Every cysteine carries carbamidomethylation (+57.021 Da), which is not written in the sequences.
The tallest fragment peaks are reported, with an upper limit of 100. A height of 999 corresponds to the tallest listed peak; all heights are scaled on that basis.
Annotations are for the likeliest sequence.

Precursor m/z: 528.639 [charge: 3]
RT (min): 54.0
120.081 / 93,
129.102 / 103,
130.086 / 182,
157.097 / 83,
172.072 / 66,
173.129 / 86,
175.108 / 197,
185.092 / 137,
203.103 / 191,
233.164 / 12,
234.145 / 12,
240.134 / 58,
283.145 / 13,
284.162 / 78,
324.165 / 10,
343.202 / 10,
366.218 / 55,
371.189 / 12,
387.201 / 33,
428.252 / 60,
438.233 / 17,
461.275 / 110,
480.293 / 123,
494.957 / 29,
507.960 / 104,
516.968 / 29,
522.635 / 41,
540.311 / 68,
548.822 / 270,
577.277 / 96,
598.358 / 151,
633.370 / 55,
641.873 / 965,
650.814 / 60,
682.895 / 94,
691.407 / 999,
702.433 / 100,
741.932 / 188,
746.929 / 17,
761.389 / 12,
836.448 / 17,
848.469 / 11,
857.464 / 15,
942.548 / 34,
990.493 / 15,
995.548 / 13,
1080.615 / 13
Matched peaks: 702.433 (y6) | 480.293 (y8^2+ +TR) | 548.822 (y9^2+ +H) | 598.358 (y10^2+ +V) | 641.873 (y11^2+ +S) | 428.252 (y11^3+) | 691.407 (y12^2+ +V) | 461.275 (y12^3+) | 741.932 (y13^2+ +T) | 494.957 (y13^3+) | 203.103 (b2 +TT) | 343.202 (y6-17^2+) | 942.548 (y8-17) | 540.311 (y9-17^2+) | 682.895 (y12-17^2+) | 185.092 (b2-18) | 284.162 (b3-18) | 371.189 (b4-18) | 175.108 (a2) | 522.635 (prec-18^3+) | 324.165 (SVH internal) | 120.081 (imm F)
Candidate: TTVSVHTRPVAFIR
Estimated confidence: very high
PTMs: none
Formula: C71H118N22O19
Explained intensity: 77%
Observed mass: 1582.895 Da
Residues the ladder does not order: T7-R8, P9-R14

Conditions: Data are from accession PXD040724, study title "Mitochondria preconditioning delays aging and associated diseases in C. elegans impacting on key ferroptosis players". The material is from Caenorhabditis elegans. The sample: material: whole worms; extract: tryptic digest of worm lysate. Digest: trypsin. Instrument = Q Exactive.